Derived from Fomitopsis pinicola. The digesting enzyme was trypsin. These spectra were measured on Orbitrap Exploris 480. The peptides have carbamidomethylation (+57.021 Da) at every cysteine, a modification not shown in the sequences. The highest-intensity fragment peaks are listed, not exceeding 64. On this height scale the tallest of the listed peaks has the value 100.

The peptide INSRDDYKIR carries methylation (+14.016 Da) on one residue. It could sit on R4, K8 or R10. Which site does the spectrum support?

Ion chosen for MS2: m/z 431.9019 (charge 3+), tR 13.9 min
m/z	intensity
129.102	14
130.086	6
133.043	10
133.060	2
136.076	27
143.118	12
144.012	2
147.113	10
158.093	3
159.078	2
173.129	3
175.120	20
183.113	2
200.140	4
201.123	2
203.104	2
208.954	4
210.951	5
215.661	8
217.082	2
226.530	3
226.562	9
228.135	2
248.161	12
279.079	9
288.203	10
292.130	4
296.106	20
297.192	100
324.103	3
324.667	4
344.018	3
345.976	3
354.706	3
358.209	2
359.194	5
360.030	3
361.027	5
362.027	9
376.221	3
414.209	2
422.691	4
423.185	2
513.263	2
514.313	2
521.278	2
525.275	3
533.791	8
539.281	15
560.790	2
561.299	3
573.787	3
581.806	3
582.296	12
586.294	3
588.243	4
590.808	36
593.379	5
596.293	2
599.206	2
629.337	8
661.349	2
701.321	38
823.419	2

The modification lies on K8, hence INSRDDYK[Methyl]IR. Ion(s) y1 at 175.120 and y2 at 288.203: match for K8, no match for R10. With the modification on K8 there is a fit to y3++ at 215.661, y4++ at 297.192 and b6 at 701.321; with it on R4 there is not.

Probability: 90%
Interpreted peaks: y4++ = 297.192; b6 = 701.321; y9++ = 590.808; imm(Y) = 136.076; y1 = 175.120; y9-NH3++ = 582.296; y2 = 288.203; y8++ = 533.791; y3++ = 215.661; y4 = 593.379; a2 = 200.140; y8-NH3++ = 525.275; y5++ = 354.706; y1-NH3 = 158.093; b5 = 586.294; y9-H2O++ = 581.806; b2 = 228.135